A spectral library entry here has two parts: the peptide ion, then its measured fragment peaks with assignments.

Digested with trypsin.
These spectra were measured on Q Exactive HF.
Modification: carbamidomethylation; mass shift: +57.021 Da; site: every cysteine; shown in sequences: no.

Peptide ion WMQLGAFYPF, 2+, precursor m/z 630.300
• [87.100]=1.8
• [101.071]=8.6 "imm(Q)"
• [102.055]=3.2
• [104.053]=3.3 "imm(M)"
• [110.071]=2.5
• [115.087]=2.6
• [119.049]=2.1
• [120.081]=21.3 "imm(F)"
• [129.102]=3.6
• [130.086]=2.4
• [136.076]=41.7 "imm(Y)"
• [143.118]=1.8 "int LG-CO"
• [147.113]=4.1
• [149.072]=3.0
• [159.091]=11.1 "imm(W)"
• [166.086]=3.1 "y1"
• [171.113]=2.3 "int LG"
• [173.128]=1.8
• [175.119]=3.3
• [183.113]=1.7
• [186.087]=1.7
• [187.144]=1.1
• [191.118]=2.5 "int AF-CO"
• [197.128]=1.8
• [198.124]=1.9
• [201.123]=3.7
• [203.121]=1.0
• [214.155]=1.7 "int QL-CO"
• [215.139]=2.1
• [217.134]=2.4
• [218.099]=1.9
• [219.113]=1.8 "int AF"
• [226.118]=11.6
• [229.117]=4.2
• [233.128]=2.6 "int YP-CO"
• [237.123]=2.8
• [242.128]=1.1
• [242.150]=5.4 "int QL"
• [243.134]=2.3
• [245.077]=3.2
• [246.180]=3.7
• [260.107]=4.7 "int MQ"
• [261.123]=2.3 "int YP"
• [263.139]=100.0 "y2"
• [276.133]=4.7 "int GAF"
• [283.144]=2.5 "int FY-CO"
• [290.131]=5.3 "a2"
• [299.172]=1.8 "int QLG"
• [311.139]=1.9 "int FY"
• [318.126]=5.2 "b2"
• [325.186]=3.1
• [339.201]=3.6
• [344.144]=1.8
• [350.150]=2.6
• [353.181]=6.4
• [357.213]=2.5
• [358.161]=1.9
• [361.222]=1.6
• [375.224]=1.8
• [422.240]=3.0
• [426.200]=3.7 "y3"
• [429.160]=2.4 "b3-NH3"
• [446.185]=4.9 "b3"
• [472.255]=2.0
• [488.309]=3.1
• [500.250]=3.8
• [567.319]=1.3
• [625.274]=1.6
• [670.301]=1.4 "b6-NH3"
• [687.336]=1.9
• [738.377]=1.8
• [770.485]=1.7
• [845.467]=1.8
Estimated confidence: 0.98

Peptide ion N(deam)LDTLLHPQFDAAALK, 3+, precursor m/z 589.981
• [129.102]=13.0 "y1-H2O"
• [130.086]=11.3 "y1-NH3"
• [136.075]=11.3
• [138.091]=1.1
• [147.112]=15.0 "y1"
• [155.118]=8.4
• [157.133]=2.7 "int AL-CO"
• [159.092]=3.2
• [166.061]=2.6
• [169.133]=5.4
• [171.112]=1.0
• [173.129]=2.4
• [175.118]=5.1
• [182.081]=2.2
• [183.113]=8.5
• [183.149]=2.2
• [184.096]=5.7
• [185.129]=1.3 "int AL"
• [187.144]=4.3 "int TL-CO"
• [189.087]=1.3 "int DT-CO"
• [197.128]=3.4 "int TL-H2O"
• [199.071]=2.4 "int DT-H2O"
• [199.180]=3.0 "int LL-CO"
• [200.139]=2.2
• [201.123]=100.0 "a2"
• [214.117]=1.3 "int AAA"
• [215.139]=4.9 "int TL"
• [217.082]=6.5 "int DT"
• [223.155]=3.7 "int LH-CO"
• [226.118]=6.5 "int PQ"
• [227.176]=1.2 "int LL"
• [229.118]=13.0 "b2"
• [234.123]=2.4
• [235.119]=1.1 "int HP"
• [242.184]=1.2 "y2-H2O"
• [251.149]=8.8 "int LH"
• [254.148]=2.1
• [260.197]=9.0 "y2"
• [276.166]=2.1
• [284.160]=1.8
• [312.154]=15.5 "int LDT-H2O"
• [330.165]=8.4 "int LDT"
• [331.232]=5.0 "y3"
• [344.145]=4.6 "b3"
• [364.234]=2.3 "int LLH"
• [373.186]=2.5 "int PQF"
• [402.268]=2.7 "y4"
• [437.291]=1.1
• [443.249]=3.3 "int LDTL"
• [465.282]=1.3 "int TLLH"
• [473.310]=6.3 "y5"
• [480.760]=2.3 "y9++"
• [488.212]=6.3 "int PQFD"
• [535.283]=2.2
• [540.278]=4.6 "y10-H2O++"
• [549.290]=4.7 "y10++"
• [552.315]=5.5
• [559.247]=2.1 "int PQFDA"
• [562.297]=2.3
• [580.307]=7.9
• [588.330]=2.1 "y6"
• [602.295]=1.0
• [630.279]=4.1
• [673.327]=1.1
• [701.319]=6.0
• [712.902]=1.8 "y13++"
• [713.402]=2.2 "y13++ iso1"
• [735.398]=4.7 "y7"
• [767.345]=1.1
• [770.407]=3.6 "y14++"
• [771.423]=1.3
• [786.408]=1.1
• [814.404]=2.9
• [838.381]=1.2
• [863.456]=2.3 "y8"
• [951.461]=2.3
• [952.483]=2.5
• [960.511]=32.1 "y9"
• [1067.511]=2.9
• [1079.551]=2.3 "y10-H2O"
• [1097.566]=4.5 "y10"
• [1138.545]=3.2
• [1159.550]=1.0
• [1165.589]=1.0
• [1209.581]=2.7
• [1280.632]=4.8
Estimated confidence: 0.95

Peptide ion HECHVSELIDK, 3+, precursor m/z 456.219
• [101.071]=10.2
• [102.055]=10.1 "imm(E)"
• [104.128]=6.7
• [110.071]=100.0 "imm(H)"
• [120.081]=94.5
• [129.102]=81.9 "y1-H2O"
• [130.086]=54.7 "y1-NH3"
• [136.076]=55.0
• [139.024]=5.5
• [141.066]=8.8
• [143.118]=8.6
• [147.113]=65.1 "y1"
• [159.077]=14.1
• [159.113]=8.8
• [168.006]=6.1
• [168.376]=6.4
• [171.076]=6.8
• [171.149]=72.7
• [173.129]=7.2
• [175.119]=11.8
• [187.108]=12.7
• [187.144]=6.9
• [189.088]=9.0
• [199.142]=9.3
• [201.123]=12.3
• [210.849]=37.3
• [217.082]=46.9
• [226.119]=7.7
• [233.161]=6.8
• [248.160]=10.1
• [262.139]=28.9 "y2"
• [268.605]=76.2
• [282.601]=31.1 "b4++"
• [303.109]=6.8
• [310.175]=30.5
• [330.166]=11.8 "int SEL"
• [375.651]=12.0 "b6++"
• [427.132]=6.3 "b3"
• [431.170]=10.9 "b7-H2O++"
• [440.172]=22.9 "b7++"
• [464.239]=6.5
• [536.203]=10.0 "a4"
• [564.196]=31.3 "b4"
• [704.384]=11.8 "y6"
• [712.354]=35.0
• [1253.788]=7.3
Estimated confidence: 0.99

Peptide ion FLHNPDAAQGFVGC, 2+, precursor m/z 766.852
• [110.072]=24.5 "imm(H)"
• [115.087]=3.2
• [120.081]=100.0 "imm(F)"
• [127.087]=3.5
• [129.066]=3.1
• [129.102]=36.3
• [130.086]=13.3
• [133.043]=15.2 "imm(C(cam))"
• [136.076]=41.3
• [147.112]=27.1
• [157.134]=8.7
• [158.092]=7.7
• [159.077]=4.1
• [159.113]=3.3
• [162.022]=7.4
• [171.076]=3.6
• [171.112]=8.6
• [173.129]=9.8
• [175.119]=36.0
• [177.103]=3.2
• [179.048]=80.6 "y1"
• [183.112]=4.2
• [185.128]=20.0
• [185.164]=9.1
• [186.087]=11.9
• [186.124]=8.7
• [187.071]=4.0
• [187.107]=4.8
• [187.144]=10.0
• [189.087]=4.1
• [197.129]=3.7
• [198.087]=3.7
• [199.071]=8.9
• [199.180]=8.2
• [200.103]=8.9
• [200.140]=5.0
• [201.032]=5.2
• [201.087]=4.7
• [201.123]=16.1
• [204.133]=6.6
• [205.097]=8.3
• [212.103]=3.3
• [213.087]=10.4
• [213.160]=4.2
• [214.118]=11.2
• [215.138]=12.5
• [216.098]=3.7
• [217.136]=8.0
• [219.148]=3.4
• [226.118]=8.6
• [227.176]=4.5
• [228.134]=4.4
• [229.118]=8.2
• [233.164]=12.3 "a2"
• [234.143]=3.9
• [236.069]=96.3 "y2"
• [242.150]=3.6
• [245.131]=10.0
• [249.159]=7.9
• [252.108]=14.2
• [254.149]=10.1
• [260.196]=11.2
• [261.159]=4.9 "b2"
• [263.087]=8.4
• [271.176]=9.7
• [284.124]=7.8 "int PDA"
• [315.167]=4.0
• [318.176]=3.4
• [319.161]=4.6
• [321.159]=3.1
• [332.108]=9.8
• [335.137]=18.5 "y3"
• [338.183]=15.4
• [343.161]=4.2
• [358.208]=8.1
• [373.279]=4.5
• [376.150]=5.1
• [394.120]=4.2
• [398.219]=18.3 "b3"
• [418.242]=3.8
• [433.711]=4.4 "b8++"
• [479.239]=3.8
• [512.265]=23.0 "b4"
• [659.304]=3.4
• [694.325]=3.5
• [718.387]=3.1
• [724.345]=3.7 "b6"
• [748.381]=12.5
• [795.378]=10.7 "b7"
• [807.397]=4.1
• [859.444]=3.3
• [861.439]=3.4
• [866.420]=11.7 "b8"
• [867.412]=3.5
• [945.492]=3.1
• [962.481]=3.6
• [994.481]=3.1 "b9"
• [1051.500]=21.7 "b10"
• [1170.547]=4.2
• [1198.556]=14.4 "b11"
Estimated confidence: 0.99

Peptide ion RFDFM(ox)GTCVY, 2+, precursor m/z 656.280
• [101.071]=5.5
• [102.055]=4.8
• [104.053]=7.5 "imm(M)"
• [110.072]=7.6
• [120.081]=100.0 "imm(F)"
• [129.102]=16.8
• [130.086]=6.6
• [131.081]=3.8
• [133.043]=28.3 "imm(C(cam))"
• [133.061]=33.4
• [136.076]=59.2 "imm(Y)"
• [141.065]=4.2
• [141.102]=6.6
• [147.113]=12.5
• [153.066]=4.5
• [158.092]=3.6
• [159.076]=8.1
• [165.055]=19.1
• [166.086]=3.5
• [169.097]=3.2
• [173.128]=5.1
• [175.119]=14.0
• [182.081]=31.0 "y1"
• [183.149]=15.9
• [186.089]=3.2
• [187.107]=3.9
• [187.144]=9.3
• [197.128]=4.6
• [201.123]=5.3
• [210.087]=8.3
• [211.144]=7.9
• [215.139]=13.3
• [216.097]=3.3
• [217.133]=3.1
• [218.149]=3.9
• [227.101]=4.3
• [231.113]=6.5
• [232.111]=13.6
• [237.123]=4.7
• [243.134]=4.4
• [245.128]=3.4
• [246.181]=3.1
• [248.070]=5.0
• [249.123]=13.2
• [250.066]=3.1
• [259.037]=3.4
• [260.105]=4.4
• [263.101]=3.7
• [276.065]=16.7
• [277.119]=3.1
• [278.061]=11.1
• [281.149]=7.0 "y2"
• [282.180]=7.0
• [332.125]=5.7
• [357.157]=17.0 "b5++"
• [385.666]=3.2 "b6++"
• [390.195]=3.3
• [395.187]=14.4
• [413.188]=10.9
• [419.203]=13.7 "b3"
• [427.185]=11.1 "b7-H2O++"
• [429.698]=9.3
• [435.700]=8.5
• [436.193]=7.6 "b7++"
• [461.697]=7.8
• [475.215]=3.7
• [491.255]=6.2
• [538.275]=3.4 "a4"
• [566.272]=17.2 "b4"
• [604.328]=3.4
• [605.346]=5.3
• [606.339]=3.7
• [649.308]=4.1 "b5-CH4SO"
• [675.378]=8.2
• [676.380]=14.1
• [678.380]=4.1
• [713.304]=17.0 "b5"
• [763.357]=3.0
• [770.324]=6.8 "b6"
• [774.401]=7.7
• [779.379]=4.5
• [788.455]=3.1
• [789.467]=3.6
• [827.352]=4.2
• [843.376]=4.3 "a7"
• [853.365]=11.5 "b7-H2O"
• [871.367]=9.7 "b7"
• [876.394]=6.0
• [885.518]=10.6
• [886.517]=31.4
• [889.435]=3.6
• [939.418]=9.5
• [940.398]=18.1
• [967.409]=8.9 "b8-CH4SO"
• [1003.415]=6.7 "a8"
• [1031.407]=10.7 "b8"
• [1034.586]=3.6
• [1035.582]=4.4
• [1038.482]=11.7
• [1102.471]=5.0
Estimated confidence: 0.99

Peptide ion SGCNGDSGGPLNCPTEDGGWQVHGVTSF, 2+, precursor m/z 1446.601
• [275.081]=13.4 "int CN"
• [294.156]=25.1 "int VHG"
• [305.091]=14.9 "b3"
• [325.187]=25.0 "int PLN"
• [377.189]=9.2
• [394.207]=7.2
• [395.202]=9.1 "int HGVT"
• [412.216]=8.1
• [430.100]=9.3
• [443.173]=7.6 "int PTED"
• [447.126]=11.3 "int CNGD"
• [459.128]=8.6 "b5-NH3"
• [476.155]=6.9 "b5"
• [485.214]=11.1 "int PLNC"
• [504.150]=7.7
• [509.234]=7.2
• [521.279]=7.0
• [528.149]=13.6
• [542.240]=12.2
• [556.145]=13.1
• [573.171]=10.5 "b6-H2O"
• [574.153]=15.4 "b6-NH3"
• [591.186]=16.7 "b6"
• [599.259]=7.6
• [625.163]=7.7
• [629.300]=9.7 "y6-H2O"
• [643.178]=12.9
• [647.313]=100.0 "y6"
• [660.205]=7.9 "b7-H2O"
• [661.186]=9.7 "b7-NH3"
• [665.314]=15.0
• [678.210]=9.4 "b7"
• [682.190]=7.0
• [686.289]=8.6
• [698.300]=8.2
• [700.202]=11.5
• [717.222]=8.3 "b8-H2O"
• [718.213]=9.6 "b8-NH3"
• [722.332]=8.9
• [739.210]=12.3
• [746.386]=26.2 "y7"
• [756.239]=7.6
• [757.215]=22.2
• [774.246]=13.8 "b9-H2O"
• [775.232]=12.7 "b9-NH3"
• [780.337]=11.0
• [792.258]=17.1 "b9"
• [821.403]=17.4
• [837.357]=7.7
• [856.422]=9.4 "y8-H2O"
• [857.414]=8.5 "y8-NH3"
• [871.355]=12.3
• [874.427]=11.5 "y8"
• [927.375]=7.6
• [936.422]=7.5
• [952.416]=8.2
• [967.366]=12.6
• [970.428]=15.3
• [974.390]=8.3
• [984.387]=13.7 "b11-H2O"
• [985.378]=12.9 "b11-NH3"
• [1002.383]=10.9 "b11"
• [1060.513]=9.7 "y9"
• [1079.482]=9.6 "y20++"
• [1081.402]=7.7
• [1098.408]=6.9 "b12-H2O"
• [1099.402]=11.6 "b12-NH3"
• [1107.484]=25.7
• [1116.429]=14.3 "b12"
• [1117.506]=8.4
• [1130.453]=8.0
• [1164.502]=17.4
• [1174.565]=63.4 "y11"
• [1259.442]=8.3 "b13-NH3"
• [1263.577]=21.9
• [1267.500]=9.2
• [1276.473]=13.3 "b13"
• [1289.597]=29.8 "y12"
• [1324.518]=9.4
• [1364.579]=9.0
• [1381.559]=7.6
• [1418.624]=10.5 "y13"
• [1423.589]=10.1
• [1519.661]=8.9 "y14"
• [1520.671]=9.9 "y14 iso1"
• [1598.711]=13.3 "y15-H2O"
• [1599.717]=15.4 "y15-NH3"
• [1616.733]=91.8 "y15"
• [1758.736]=7.9 "y16-H2O"
• [1759.758]=14.5 "y16-NH3"
• [1760.731]=11.0
• [1776.769]=32.1 "y16"
• [1778.733]=11.4
• [1890.808]=23.5 "y17"
• [1891.776]=19.6
• [2100.906]=11.3 "y19"
• [2101.953]=14.2
• [2102.922]=7.2
• [2157.934]=7.6 "y20"
• [2215.961]=8.9
Estimated confidence: 0.99